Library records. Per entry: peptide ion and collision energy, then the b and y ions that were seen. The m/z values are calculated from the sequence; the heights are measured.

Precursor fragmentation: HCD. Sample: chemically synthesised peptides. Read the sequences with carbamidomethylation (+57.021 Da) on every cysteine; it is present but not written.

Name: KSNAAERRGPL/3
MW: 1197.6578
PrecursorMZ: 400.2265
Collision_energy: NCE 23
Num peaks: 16
216.134 1 b_2
229.155 1 y_2
286.176 1 y_3
299.693 8 y_5(2+)
330.177 1 b_3
364.214 1 y_6(2+)
399.733 1 y_7(2+)
401.214 1 b_4
435.251 2 y_8(2+)
442.277 1 y_4
472.251 1 b_5
485.762 1 b_9(2+)
492.273 13 y_9(2+)
535.789 100 y_10(2+)
598.378 1 y_5
601.294 1 b_6

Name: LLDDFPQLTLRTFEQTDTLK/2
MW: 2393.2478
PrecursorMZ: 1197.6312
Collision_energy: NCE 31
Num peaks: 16
147.113 38 y_1
227.175 22 b_2
260.197 40 y_2
342.202 14 b_3
361.245 52 y_3
457.229 31 b_4
476.271 16 y_4
577.319 28 y_5
604.298 20 b_5
705.378 18 y_6
895.986 83 y_15(2+)
969.520 100 y_16(2+)
1027.034 50 y_17(2+)
1084.547 26 y_18(2+)
1689.885 15 b_14
1790.965 30 y_15

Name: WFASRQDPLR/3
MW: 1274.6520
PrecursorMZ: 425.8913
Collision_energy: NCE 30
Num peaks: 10
175.119 20 y_1
193.132 2 y_3(2+)
288.203 2 y_2
334.155 1 b_2
385.256 98 y_3
436.241 12 y_7(2+)
471.759 59 y_8(2+)
500.283 3 y_4
545.294 100 y_9(2+)
628.341 4 y_5

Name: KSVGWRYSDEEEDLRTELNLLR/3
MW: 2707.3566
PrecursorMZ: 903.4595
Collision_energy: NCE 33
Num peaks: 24
175.119 25 y_1
288.203 2 y_2
515.330 2 y_4
564.348 100 y_9(2+)
621.862 6 y_10(2+)
628.414 5 y_5
669.310 1 b_11(2+)
686.383 8 y_11(2+)
714.405 1 b_6
750.904 5 y_12(2+)
791.344 4 b_13(2+)
815.426 17 y_13(2+)
858.504 8 y_7
916.455 3 y_15(2+)
925.937 2 b_15(2+)
997.987 5 y_16(2+)
1040.982 2 b_17(2+)
1079.527 7 b_9
1154.546 5 b_19(2+)
1197.588 4 y_19(2+)
1208.569 2 b_10
1211.088 4 b_20(2+)
1267.630 4 b_21(2+)
1581.682 2 b_13

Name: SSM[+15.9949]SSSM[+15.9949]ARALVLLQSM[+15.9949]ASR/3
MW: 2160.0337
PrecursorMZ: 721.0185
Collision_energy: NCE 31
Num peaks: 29
175.071 26 b_2
175.119 30 y_1
262.151 12 y_2
322.107 16 b_3
333.188 16 y_3
348.161 9 y_6(2+)
404.703 13 y_7(2+)
409.139 10 b_4
461.245 10 y_8(2+)
480.223 16 y_4
510.779 7 y_9(2+)
514.710 20 b_10(2+)
567.255 69 y_5
571.252 35 b_11(2+)
620.787 33 b_12(2+)
677.329 18 b_13(2+)
680.890 8 y_12(2+)
695.314 98 y_6
789.926 10 y_14(2+)
808.398 82 y_7
833.442 34 y_15(2+)
876.958 33 y_16(2+)
920.474 97 y_17(2+)
921.482 100 y_8
993.992 11 y_18(2+)
1020.551 21 y_9
1141.498 16 b_11
1240.566 13 b_12
1353.650 11 b_13

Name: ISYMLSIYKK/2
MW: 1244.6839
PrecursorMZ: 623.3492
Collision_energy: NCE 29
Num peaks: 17
147.113 34 y_1
201.123 59 b_2
275.208 17 y_2
364.187 26 b_3
438.271 27 y_3
441.760 8 y_7(2+)
495.227 22 b_4
523.291 70 y_8(2+)
551.355 15 y_4
566.807 73 y_9(2+)
608.311 7 b_5
638.387 69 y_5
695.343 4 b_6
751.471 90 y_6
882.512 83 y_7
1045.575 99 y_8
1132.607 100 y_9

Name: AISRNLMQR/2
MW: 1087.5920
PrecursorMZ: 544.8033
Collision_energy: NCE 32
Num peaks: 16
175.119 100 y_1
185.128 26 b_2
272.160 4 b_3
303.178 15 y_2
409.227 4 y_6(2+)
428.262 30 b_4
434.218 17 y_3
452.743 9 y_7(2+)
457.747 3 b_8(2+)
509.285 6 y_8(2+)
542.305 8 b_5
547.302 11 y_4
655.389 21 b_6
661.345 29 y_5
786.429 35 b_7
914.488 44 b_8

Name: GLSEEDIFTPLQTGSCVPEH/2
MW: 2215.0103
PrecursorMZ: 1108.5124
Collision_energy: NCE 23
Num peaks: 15
382.172 29 y_3
516.230 5 b_5
631.257 7 b_6
728.303 5 y_6
744.341 28 b_7
785.325 9 y_7
886.372 15 y_8
891.409 21 b_8
992.457 36 b_9
1014.431 10 y_9
1202.594 7 b_11
1224.568 100 y_11
1325.615 50 y_12
1472.684 40 y_13
1834.853 9 b_17

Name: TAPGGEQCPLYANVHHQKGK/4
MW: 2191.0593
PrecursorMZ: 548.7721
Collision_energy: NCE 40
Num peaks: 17
147.113 57 y_1
173.092 100 b_2
204.134 37 y_2
332.229 27 y_3
460.288 17 y_4
464.590 15 y_12(3+)
509.781 39 y_9(2+)
591.312 91 y_10(2+)
597.347 41 y_5
647.854 48 y_11(2+)
696.381 59 y_12(2+)
734.406 39 y_6
776.396 15 y_13(2+)
798.367 49 b_15(2+)
947.517 16 y_8
1018.554 29 y_9
1181.617 15 y_10

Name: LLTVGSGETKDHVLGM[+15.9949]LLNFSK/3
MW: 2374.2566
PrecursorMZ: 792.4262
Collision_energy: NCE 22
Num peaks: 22
147.113 7 y_1
227.175 53 b_2
234.145 6 y_2
328.223 31 b_3
495.256 7 y_4
619.822 28 b_12(2+)
637.850 16 y_11(2+)
669.357 52 b_13(2+)
725.899 23 b_14(2+)
754.409 8 b_15(2+)
759.411 9 y_13(2+)
809.935 11 y_14(2+)
874.456 12 y_15(2+)
884.469 8 b_17(2+)
902.967 24 y_16(2+)
925.481 18 y_8
946.483 21 y_17(2+)
974.993 100 y_18(2+)
1024.528 33 y_19(2+)
1038.565 29 y_9
1075.052 90 y_20(2+)
1137.634 10 y_10

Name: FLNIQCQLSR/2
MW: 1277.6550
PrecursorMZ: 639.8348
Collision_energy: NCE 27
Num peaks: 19
175.119 8 y_1
261.160 50 b_2
262.151 22 y_2
375.203 68 b_3
396.195 6 y_6(2+)
452.737 5 y_7(2+)
488.287 10 b_4
503.294 12 y_4
509.759 16 y_8(2+)
566.301 8 y_9(2+)
616.345 3 b_5
663.324 55 y_5
776.376 1 b_6
791.383 100 y_6
904.467 39 y_7
1017.519 1 b_8
1018.510 83 y_8
1104.551 1 b_9
1131.594 3 y_9

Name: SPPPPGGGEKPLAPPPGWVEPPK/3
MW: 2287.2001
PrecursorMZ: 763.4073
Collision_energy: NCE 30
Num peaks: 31
147.113 4 y_1
185.092 78 b_2
244.166 13 y_2
282.145 32 b_3
341.218 100 y_3
379.198 5 b_4
455.245 7 y_8(2+)
470.261 8 y_4
503.771 27 y_9(2+)
533.272 1 b_6
552.298 97 y_10(2+)
557.798 1 b_12(2+)
569.329 3 y_5
587.816 2 y_11(2+)
593.317 2 b_13(2+)
692.885 2 y_13(2+)
755.409 2 y_6
776.357 1 b_9
812.430 2 y_7
860.446 3 b_18(2+)
878.475 2 y_17(2+)
906.986 2 y_18(2+)
909.483 21 y_8
955.512 23 y_19(2+)
1004.039 50 y_20(2+)
1006.536 30 y_9
1052.565 78 y_21(2+)
1103.588 60 y_10
1174.625 9 y_11
1185.626 9 b_13
1384.762 8 y_13

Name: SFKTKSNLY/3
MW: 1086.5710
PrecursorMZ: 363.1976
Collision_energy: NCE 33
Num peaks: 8
182.081 100 y_1
235.108 12 b_2
340.192 3 b_6(2+)
363.203 8 b_3
397.214 5 b_7(2+)
464.250 11 b_4
592.345 4 b_5
679.377 3 b_6

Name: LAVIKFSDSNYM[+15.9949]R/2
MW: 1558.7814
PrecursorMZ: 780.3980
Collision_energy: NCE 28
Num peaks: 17
175.119 14 y_1
185.128 30 b_2
284.197 100 b_3
397.281 22 b_4
525.376 3 b_5
582.261 40 y_9(2+)
638.803 28 y_10(2+)
672.444 20 b_6
686.293 24 y_5
688.337 27 y_11(2+)
723.856 6 y_12(2+)
801.320 11 y_6
874.503 22 b_8
888.352 42 y_7
1035.420 98 y_8
1163.515 55 y_9
1276.599 17 y_10